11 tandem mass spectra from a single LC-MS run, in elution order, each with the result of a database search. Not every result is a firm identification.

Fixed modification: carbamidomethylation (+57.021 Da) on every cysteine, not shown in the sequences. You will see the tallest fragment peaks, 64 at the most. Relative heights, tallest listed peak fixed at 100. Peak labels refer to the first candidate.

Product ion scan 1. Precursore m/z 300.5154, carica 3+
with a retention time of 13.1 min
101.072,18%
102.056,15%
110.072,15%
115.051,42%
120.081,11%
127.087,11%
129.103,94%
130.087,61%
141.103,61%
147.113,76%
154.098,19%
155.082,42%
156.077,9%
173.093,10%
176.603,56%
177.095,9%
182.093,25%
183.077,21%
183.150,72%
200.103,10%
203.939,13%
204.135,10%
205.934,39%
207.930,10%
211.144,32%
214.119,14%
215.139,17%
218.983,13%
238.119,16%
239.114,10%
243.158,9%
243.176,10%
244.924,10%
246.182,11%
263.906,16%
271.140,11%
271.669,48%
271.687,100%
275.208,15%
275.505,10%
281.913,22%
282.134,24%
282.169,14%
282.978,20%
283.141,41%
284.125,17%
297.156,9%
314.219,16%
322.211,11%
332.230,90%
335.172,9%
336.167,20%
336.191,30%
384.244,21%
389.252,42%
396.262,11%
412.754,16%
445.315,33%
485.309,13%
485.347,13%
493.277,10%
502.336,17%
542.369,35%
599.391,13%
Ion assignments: no assignments
Assignment: no reliable match

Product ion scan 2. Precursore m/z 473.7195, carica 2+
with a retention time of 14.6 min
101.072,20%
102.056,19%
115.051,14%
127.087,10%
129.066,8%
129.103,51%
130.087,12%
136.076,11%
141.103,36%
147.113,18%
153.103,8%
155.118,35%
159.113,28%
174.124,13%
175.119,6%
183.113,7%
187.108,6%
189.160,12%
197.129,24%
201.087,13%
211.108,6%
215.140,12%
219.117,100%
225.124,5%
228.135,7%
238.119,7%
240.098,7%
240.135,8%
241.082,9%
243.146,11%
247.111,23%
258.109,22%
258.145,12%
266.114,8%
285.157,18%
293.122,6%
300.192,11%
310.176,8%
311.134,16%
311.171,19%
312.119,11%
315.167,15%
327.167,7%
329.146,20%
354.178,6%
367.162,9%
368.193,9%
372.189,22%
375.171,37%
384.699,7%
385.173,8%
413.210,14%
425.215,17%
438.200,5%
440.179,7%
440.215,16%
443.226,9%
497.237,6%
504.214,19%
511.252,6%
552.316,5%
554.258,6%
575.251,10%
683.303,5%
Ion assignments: no assignments
Assignment: no confident match

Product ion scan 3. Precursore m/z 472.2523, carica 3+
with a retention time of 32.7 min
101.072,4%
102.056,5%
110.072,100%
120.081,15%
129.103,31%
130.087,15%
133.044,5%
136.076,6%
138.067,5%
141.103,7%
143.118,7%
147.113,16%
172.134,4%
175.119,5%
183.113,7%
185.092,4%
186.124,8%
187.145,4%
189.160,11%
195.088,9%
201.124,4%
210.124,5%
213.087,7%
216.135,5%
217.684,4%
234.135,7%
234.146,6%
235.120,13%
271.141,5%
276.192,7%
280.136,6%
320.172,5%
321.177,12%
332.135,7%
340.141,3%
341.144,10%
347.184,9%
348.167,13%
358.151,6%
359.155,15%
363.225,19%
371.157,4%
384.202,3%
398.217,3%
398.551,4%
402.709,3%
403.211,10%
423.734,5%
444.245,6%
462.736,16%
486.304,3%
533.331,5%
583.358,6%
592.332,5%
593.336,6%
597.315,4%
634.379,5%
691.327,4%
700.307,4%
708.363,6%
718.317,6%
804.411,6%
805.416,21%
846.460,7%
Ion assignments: no assignments
Assignment: not identified

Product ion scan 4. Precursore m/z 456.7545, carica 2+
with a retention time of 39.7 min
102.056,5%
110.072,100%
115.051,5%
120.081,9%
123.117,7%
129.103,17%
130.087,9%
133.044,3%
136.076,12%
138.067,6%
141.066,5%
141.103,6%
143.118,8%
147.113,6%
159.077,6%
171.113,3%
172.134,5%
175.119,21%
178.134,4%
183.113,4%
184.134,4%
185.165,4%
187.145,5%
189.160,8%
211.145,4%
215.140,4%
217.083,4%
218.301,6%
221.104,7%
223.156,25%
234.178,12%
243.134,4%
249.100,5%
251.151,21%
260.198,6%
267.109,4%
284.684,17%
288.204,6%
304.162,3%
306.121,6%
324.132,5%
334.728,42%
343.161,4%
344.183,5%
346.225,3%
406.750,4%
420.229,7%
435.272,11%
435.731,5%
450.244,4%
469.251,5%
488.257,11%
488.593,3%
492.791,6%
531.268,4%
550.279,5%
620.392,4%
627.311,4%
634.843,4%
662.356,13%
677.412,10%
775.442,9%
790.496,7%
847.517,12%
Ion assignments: no assignments
Assignment: none found

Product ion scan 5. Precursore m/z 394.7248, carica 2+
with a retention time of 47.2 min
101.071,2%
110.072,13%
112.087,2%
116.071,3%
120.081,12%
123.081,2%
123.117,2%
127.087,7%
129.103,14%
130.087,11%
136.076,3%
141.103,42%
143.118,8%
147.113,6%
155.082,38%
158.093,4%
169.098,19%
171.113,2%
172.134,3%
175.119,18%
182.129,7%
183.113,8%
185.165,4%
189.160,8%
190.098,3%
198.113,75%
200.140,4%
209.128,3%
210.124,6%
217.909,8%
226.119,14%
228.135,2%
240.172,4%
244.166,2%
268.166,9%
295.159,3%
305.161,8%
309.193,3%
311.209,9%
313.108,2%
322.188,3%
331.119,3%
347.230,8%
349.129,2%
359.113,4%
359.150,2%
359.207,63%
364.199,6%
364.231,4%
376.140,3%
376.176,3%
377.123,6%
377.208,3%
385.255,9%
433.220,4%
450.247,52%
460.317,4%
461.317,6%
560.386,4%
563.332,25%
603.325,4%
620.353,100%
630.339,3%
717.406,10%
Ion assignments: 620.353 = y(6), 359.207 = y(7)++, 450.247 = y(4), 141.103 = a(2), 155.082 = internal PG, 563.332 = y(5), 169.098 = b(2), 175.119 = y(1), 226.119 = b(3), 120.081 = Imm-F, 717.406 = y(7), 268.166 = internal PGL, 305.161 = y(2)-NH3, 143.118 = internal GL-CO, 127.087 = internal PG-CO, 433.220 = y(4)-NH3, 158.093 = y(1)-NH3, 603.325 = y(6)-NH3, 322.188 = y(2), 228.135 = internal GLG, 112.087 = Imm-R-NH3, 171.113 = internal GL
Assignment: APGLGAFR (confidence 0.95)

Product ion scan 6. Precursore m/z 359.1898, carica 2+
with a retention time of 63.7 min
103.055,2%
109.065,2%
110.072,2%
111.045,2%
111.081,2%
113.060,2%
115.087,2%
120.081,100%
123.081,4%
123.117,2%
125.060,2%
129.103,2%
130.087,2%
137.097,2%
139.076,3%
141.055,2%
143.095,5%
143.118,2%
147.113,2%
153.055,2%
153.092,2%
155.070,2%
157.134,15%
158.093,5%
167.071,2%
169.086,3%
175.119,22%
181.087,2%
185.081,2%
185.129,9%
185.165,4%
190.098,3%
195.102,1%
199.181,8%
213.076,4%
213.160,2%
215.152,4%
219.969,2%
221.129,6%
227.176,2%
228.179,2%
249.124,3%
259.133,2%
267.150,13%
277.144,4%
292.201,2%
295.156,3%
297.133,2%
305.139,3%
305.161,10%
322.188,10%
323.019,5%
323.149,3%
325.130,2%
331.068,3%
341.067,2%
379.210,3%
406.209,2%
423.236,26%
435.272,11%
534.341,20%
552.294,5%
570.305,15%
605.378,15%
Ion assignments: no assignments
Assignment: no confident match

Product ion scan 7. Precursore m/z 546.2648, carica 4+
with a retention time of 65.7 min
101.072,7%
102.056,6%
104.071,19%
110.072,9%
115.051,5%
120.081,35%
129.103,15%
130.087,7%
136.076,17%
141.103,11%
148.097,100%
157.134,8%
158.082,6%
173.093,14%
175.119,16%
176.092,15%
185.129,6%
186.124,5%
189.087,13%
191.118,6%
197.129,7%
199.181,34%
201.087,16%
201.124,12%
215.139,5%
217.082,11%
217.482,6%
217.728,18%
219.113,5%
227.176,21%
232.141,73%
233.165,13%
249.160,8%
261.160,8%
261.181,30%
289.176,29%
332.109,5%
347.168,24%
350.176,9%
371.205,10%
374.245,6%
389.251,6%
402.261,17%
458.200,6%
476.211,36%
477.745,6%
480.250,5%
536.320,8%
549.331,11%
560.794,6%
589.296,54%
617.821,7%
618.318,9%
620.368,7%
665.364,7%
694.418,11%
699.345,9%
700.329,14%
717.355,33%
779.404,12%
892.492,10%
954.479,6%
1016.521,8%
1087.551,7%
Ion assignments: no assignments
Assignment: unknown

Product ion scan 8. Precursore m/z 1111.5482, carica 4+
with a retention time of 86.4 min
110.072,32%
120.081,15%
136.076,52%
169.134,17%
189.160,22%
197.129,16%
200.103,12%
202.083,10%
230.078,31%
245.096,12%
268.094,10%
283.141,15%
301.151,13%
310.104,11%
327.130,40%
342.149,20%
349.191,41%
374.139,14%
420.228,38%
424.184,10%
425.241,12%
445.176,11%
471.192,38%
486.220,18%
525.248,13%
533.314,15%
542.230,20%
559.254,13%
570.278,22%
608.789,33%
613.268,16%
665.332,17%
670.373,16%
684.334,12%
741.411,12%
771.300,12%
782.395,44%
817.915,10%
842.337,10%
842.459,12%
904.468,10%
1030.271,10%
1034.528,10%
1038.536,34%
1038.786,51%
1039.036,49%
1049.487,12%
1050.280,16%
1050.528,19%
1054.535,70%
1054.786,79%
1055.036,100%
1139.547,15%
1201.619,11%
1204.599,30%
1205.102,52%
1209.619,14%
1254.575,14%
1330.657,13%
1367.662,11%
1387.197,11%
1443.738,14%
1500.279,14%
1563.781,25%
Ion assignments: no assignments
Assignment: no peptide assigned

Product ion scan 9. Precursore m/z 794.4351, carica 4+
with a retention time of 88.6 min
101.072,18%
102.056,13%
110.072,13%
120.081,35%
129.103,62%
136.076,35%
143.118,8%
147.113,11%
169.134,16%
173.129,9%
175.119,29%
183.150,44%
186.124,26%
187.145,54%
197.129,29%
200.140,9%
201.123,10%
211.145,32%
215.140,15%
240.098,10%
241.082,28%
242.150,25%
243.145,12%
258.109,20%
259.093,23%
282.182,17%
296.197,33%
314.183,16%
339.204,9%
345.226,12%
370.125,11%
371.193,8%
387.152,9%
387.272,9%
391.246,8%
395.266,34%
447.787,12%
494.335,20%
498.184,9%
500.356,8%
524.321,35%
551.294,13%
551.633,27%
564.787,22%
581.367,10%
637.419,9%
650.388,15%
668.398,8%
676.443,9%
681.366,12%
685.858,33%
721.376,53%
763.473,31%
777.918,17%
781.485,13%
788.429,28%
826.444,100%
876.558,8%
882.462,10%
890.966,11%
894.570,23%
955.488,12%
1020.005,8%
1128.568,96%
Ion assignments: no assignments
Assignment: no confident match

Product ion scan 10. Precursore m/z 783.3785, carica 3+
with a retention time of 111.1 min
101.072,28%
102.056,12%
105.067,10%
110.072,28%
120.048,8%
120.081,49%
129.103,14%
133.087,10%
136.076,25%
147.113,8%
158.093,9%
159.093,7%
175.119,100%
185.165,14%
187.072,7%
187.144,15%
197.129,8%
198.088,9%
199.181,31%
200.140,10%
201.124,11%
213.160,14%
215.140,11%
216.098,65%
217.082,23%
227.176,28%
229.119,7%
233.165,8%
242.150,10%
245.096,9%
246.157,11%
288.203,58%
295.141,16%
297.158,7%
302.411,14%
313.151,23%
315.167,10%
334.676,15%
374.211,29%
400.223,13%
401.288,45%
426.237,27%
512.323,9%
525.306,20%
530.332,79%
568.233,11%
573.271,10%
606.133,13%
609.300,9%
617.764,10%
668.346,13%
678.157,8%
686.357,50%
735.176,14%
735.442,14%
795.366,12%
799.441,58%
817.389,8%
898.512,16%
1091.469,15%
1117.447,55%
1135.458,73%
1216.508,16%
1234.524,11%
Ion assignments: no assignments
Assignment: no confident match

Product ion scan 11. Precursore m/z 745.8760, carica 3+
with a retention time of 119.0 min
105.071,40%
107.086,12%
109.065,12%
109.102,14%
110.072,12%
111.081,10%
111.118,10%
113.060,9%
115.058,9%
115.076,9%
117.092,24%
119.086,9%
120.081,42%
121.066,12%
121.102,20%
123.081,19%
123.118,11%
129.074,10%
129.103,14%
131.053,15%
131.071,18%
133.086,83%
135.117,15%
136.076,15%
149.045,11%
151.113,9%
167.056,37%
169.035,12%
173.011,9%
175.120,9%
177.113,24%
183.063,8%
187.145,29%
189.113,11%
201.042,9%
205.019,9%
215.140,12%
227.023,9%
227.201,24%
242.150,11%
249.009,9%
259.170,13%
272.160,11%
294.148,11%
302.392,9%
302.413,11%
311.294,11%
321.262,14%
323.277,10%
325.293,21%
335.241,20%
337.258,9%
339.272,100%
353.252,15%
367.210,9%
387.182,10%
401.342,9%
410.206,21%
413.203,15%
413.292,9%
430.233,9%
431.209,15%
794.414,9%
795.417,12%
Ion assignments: no assignments
Assignment: no peptide assigned

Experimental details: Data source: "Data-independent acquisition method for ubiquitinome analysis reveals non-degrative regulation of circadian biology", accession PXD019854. The sample was sourced from Homo sapiens. Cleavage enzyme: trypsin. Spectra were recorded on Q Exactive using HCD fragmentation.